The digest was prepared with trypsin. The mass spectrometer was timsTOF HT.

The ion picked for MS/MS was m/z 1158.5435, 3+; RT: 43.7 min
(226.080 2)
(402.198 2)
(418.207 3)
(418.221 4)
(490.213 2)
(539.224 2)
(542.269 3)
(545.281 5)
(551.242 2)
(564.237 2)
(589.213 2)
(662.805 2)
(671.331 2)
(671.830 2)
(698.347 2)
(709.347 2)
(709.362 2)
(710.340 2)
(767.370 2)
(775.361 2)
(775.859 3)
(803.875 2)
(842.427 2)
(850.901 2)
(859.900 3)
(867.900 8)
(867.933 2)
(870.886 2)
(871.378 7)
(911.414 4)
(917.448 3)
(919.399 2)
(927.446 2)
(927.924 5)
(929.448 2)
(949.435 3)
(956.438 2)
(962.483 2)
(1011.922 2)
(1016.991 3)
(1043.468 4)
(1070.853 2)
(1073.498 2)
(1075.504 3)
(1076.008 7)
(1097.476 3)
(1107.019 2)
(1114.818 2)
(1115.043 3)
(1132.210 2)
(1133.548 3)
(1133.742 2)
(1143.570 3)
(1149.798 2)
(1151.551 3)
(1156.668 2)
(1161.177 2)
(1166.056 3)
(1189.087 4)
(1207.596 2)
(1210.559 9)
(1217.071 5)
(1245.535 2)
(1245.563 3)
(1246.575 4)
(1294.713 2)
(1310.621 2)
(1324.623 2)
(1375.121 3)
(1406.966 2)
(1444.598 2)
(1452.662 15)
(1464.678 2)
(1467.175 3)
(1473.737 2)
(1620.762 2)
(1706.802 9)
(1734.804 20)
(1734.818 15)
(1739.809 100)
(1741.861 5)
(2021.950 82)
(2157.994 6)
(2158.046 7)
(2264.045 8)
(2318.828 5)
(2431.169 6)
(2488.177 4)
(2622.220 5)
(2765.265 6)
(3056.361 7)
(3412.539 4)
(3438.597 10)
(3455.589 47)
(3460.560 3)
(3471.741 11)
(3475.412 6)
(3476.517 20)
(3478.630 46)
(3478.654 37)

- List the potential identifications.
  AWMTHNLGADINQPANPPTQATTGNYYQWGR - 99%

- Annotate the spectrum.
  * 402.198 = int. TQAT
* 418.221 = y3
* 490.213 = b4
* 662.805 = b12(2+)
* 709.347 = y5
* 775.361 = b14(2+)
* 775.859 = b14(2+) 13C
* 867.900 = b16(2+)
* 911.414 = b8
* 927.446 = y16(2+)
* 956.438 = b18-NH3(2+)
* 1043.468 = y8
* 1075.504 = y19(2+)
* 1076.008 = y19(2+) 13C
* 1097.476 = b10
* 1115.043 = b21(2+)
* 1189.087 = y21(2+)
* 1210.559 = b11
* 1245.563 = y10
* 1246.575 = y22(2+)
* 1310.621 = y24(2+)
* 1324.623 = b12
* 1452.662 = b13
* 1464.678 = b27(2+)
* 1620.762 = b15
* 1706.802 = a16
* 1734.804 = b16
* 1739.809 = y15
* 2021.950 = y18
* 2157.994 = b20
* 2264.045 = y20
* 2431.169 = b23
* 2488.177 = b24
* 2765.265 = b26
* 3056.361 = b28

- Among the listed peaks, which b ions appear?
  b4, b8, b10, b11, b12, b13, b14, b15, b16, b20, b21, b23, b24, b26, b27 and b28.

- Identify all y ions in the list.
  y3, y5, y8, y10, y15, y16, y18, y19, y20, y21, y22 and y24.

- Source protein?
  Fibrobacter succinogenes major paralogous domain-containing protein (D1632_03365, A0A3M7LE72), residues 268 to 298.

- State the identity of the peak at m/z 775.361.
  You are looking at b14(2+) at m/z 775.361, which corresponds to the first 14 residues (AWMTHNLGADINQP), charge 2+.